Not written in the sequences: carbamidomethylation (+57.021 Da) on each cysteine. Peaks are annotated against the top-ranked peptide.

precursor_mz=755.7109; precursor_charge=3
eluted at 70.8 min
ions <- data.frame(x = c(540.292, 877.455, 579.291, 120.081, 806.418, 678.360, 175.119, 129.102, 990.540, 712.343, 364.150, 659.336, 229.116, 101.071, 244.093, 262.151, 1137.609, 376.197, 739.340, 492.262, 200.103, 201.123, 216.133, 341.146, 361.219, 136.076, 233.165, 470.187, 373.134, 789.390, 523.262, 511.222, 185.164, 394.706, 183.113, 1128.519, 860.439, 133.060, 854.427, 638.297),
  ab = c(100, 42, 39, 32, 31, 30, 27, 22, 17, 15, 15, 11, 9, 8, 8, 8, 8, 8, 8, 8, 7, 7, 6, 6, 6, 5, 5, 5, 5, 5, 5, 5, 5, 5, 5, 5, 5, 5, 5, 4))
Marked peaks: 101.071 imm(Q), 120.081 imm(F), 175.119 y1, 200.103 internal-AQ, 201.123 a2, 216.133 internal-SK, 229.116 b2, 244.093 internal-DQ, 262.151 y2, 341.146 internal-QPD, 361.219 y3, 373.134 internal-DQE, 394.706 y7-H2O++, 470.187 internal-PDQE, 492.262 y4, 579.291 y5, 638.297 b11++, 659.336 b6, 678.360 y6, 789.390 y7-NH3, 806.418 y7, 877.455 y8, 990.540 y9, 1128.519 b10, 1137.609 y10
Matches:
* LDSSKQPDQEFLAQVSMVSR: firm, 99%
Molecular formula: C96H157N27O34S; Error: +0.1 ppm; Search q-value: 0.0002; Measured neutral mass: 2264.111 Da; Residues the ladder does not order: L1-D2, S3-Q6, P7-E10

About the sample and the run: The protease used was trypsin. Acquisition details: instrument Q Exactive HF, fragmentation HCD.